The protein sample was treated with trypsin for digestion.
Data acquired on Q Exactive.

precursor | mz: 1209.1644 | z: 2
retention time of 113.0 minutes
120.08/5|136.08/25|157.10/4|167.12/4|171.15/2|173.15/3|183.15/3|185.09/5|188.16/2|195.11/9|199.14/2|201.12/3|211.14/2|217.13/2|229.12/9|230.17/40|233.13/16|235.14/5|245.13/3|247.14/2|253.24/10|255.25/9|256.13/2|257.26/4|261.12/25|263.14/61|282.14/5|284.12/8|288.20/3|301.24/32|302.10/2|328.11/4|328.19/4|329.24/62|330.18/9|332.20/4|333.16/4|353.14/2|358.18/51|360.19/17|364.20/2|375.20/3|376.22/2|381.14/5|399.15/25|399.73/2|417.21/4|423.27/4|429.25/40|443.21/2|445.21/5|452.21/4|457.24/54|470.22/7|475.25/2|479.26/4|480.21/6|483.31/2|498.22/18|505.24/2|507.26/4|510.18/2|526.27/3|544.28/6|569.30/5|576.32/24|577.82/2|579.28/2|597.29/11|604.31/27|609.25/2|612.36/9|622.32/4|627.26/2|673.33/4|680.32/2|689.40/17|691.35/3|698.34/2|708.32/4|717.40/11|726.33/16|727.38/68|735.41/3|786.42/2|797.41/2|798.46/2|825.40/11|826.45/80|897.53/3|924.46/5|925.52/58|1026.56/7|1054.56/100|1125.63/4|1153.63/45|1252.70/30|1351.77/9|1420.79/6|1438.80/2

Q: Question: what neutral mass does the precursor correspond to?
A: With 1.00728 as the proton mass, (m/z − 1.00728) × 2 = 2416.314 Da.

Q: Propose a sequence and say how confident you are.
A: [TMT6plex]-VPGEDVVEVVVSPPYVFLPF
ID confidence: high, 99%

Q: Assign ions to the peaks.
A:
263.14: y_2+ +PF
376.22: y_3+ +L
329.24: b_1+ +[TMT6plex]-V
483.31: b_3+ +PG
612.36: b_4+ +E
727.38: b_5+ +D
826.45: b_6+ +V
925.52: b_7+ +V
1054.56: b_8+ +E
1153.63: b_9+ +V
1252.70: b_10+ +V
1351.77: b_11+ +V
1438.80: b_12+ +S
245.13: y_2-H2O+
1420.79: b_12-H2O+
301.24: a_1+
798.46: a_6+
897.53: a_7+
1026.56: a_8+
1125.63: a_9+
157.10: internal SP-CO
167.12: internal PP-CO
171.15: internal VV-CO
183.15: internal LP-CO
185.09: internal SP
195.11: internal PP
199.14: internal VV
201.12: internal VE-CO
211.14: internal LP
229.12: internal VE
233.13: internal PY-CO
247.14: internal VF
261.12: internal PY
282.14: internal SPP
284.12: internal PGE
302.10: internal GED
328.19: internal VVE
358.18: internal PPY
360.19: internal PYV
399.15: internal PGED
443.21: internal EDVV
445.21: internal SPPY
457.24: internal PPYV
498.22: internal PGEDV
507.26: internal PYVF
597.29: internal PGEDVV
604.31: internal PPYVF
717.40: internal PPYVFL
120.08: immonium F
136.08: immonium Y
230.17: intact tag

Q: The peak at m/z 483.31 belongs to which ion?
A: m/z 483.31 represents b_3+, namely the first 3 residues (VPG), charge 1+.